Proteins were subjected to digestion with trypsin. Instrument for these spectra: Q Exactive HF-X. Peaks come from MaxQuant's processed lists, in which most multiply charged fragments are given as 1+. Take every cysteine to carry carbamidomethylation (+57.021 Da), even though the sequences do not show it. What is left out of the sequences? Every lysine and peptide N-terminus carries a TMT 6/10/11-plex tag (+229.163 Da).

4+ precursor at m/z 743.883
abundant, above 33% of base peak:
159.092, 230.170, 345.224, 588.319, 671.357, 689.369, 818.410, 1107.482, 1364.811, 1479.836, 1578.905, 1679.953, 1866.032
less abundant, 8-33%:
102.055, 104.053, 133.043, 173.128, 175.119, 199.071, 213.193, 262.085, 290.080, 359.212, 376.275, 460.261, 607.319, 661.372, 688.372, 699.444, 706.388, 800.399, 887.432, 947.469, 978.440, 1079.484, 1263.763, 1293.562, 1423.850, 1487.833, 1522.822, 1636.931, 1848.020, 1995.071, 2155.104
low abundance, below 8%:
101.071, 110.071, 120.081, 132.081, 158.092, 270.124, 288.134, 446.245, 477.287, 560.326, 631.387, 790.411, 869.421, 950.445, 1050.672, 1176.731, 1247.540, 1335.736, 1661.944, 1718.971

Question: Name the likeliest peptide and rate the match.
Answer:
* ETQTECEWTVDTSKLVFDGLR 99%

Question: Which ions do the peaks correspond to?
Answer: 175.119: y1 +R; 345.224: y3 +GL; 607.319: y5 +FD; 706.388: y6 +V; 1176.731: y8 +KL; 1263.763: y9 +S; 1364.811: y10 +T; 1479.836: y11 +D; 1578.905: y12 +V; 1679.953: y13 +T; 1866.032: y14 +W; 1995.071: y15 +E; 2155.104: y16 +C; 359.212: b1 +E; 460.261: b2 +T; 588.319: b3 +Q; 689.369: b4 +T; 818.410: b5 +E; 978.440: b6 +C; 1107.482: b7 +E; 1293.562: b8 +W; 158.092: y1-17; 688.372: y6-18; 1661.944: y13-18; 1848.020: y14-18; 671.357: b4-18; 800.399: b5-18; 560.326: a3; 661.372: a4; 790.411: a5; 950.445: a6; 1079.484: a7; 262.085: int(EC-28); 270.124: int(WT-18); 288.134: int(WT); 290.080: int(EC); 101.071: immonium Q; 102.055: immonium E; 120.081: immonium F; 133.043: immonium C(cam); 159.092: immonium W; 230.170: tag ion

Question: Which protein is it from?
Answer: Desmoplakin (DSP, P15924), residues 1952 to 1972.

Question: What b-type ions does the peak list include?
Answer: b1, b2, b3, b4, b5, b6, b7 and b8.